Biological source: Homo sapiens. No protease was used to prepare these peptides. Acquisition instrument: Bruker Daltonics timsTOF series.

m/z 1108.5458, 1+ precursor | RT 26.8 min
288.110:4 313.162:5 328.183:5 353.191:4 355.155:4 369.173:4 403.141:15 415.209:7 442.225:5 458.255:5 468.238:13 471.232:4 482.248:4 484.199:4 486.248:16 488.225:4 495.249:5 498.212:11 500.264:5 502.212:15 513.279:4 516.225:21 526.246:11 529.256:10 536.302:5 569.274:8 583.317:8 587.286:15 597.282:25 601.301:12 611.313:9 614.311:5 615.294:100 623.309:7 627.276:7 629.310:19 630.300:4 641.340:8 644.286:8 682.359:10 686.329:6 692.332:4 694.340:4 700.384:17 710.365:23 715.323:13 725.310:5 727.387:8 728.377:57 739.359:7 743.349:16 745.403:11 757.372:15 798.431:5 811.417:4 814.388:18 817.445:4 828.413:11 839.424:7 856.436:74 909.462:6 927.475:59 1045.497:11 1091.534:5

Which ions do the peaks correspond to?
623.309 -> y5, 694.340 -> y6, 328.183 -> b3, 415.209 -> b4, 486.248 -> b5, 615.294 -> b6, 728.377 -> b7, 856.436 -> b8, 927.475 -> b9, 468.238 -> b5-H2O, 597.282 -> b6-H2O, 710.365 -> b7-H2O, 839.424 -> b8-NH3, 909.462 -> b9-H2O, 458.255 -> a5, 700.384 -> a7, 1091.534 -> prec-NH3, 403.141 -> DSAE internal, 442.225 -> AELQ internal

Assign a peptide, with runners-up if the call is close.
VIDSAELQAY
Estimated probability: 99%
Runners-up: none in contention

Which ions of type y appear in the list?
y5 and y6.

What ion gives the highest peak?
m/z 615.294 represents b6, namely the first 6 residues (VIDSAE), charge 1+.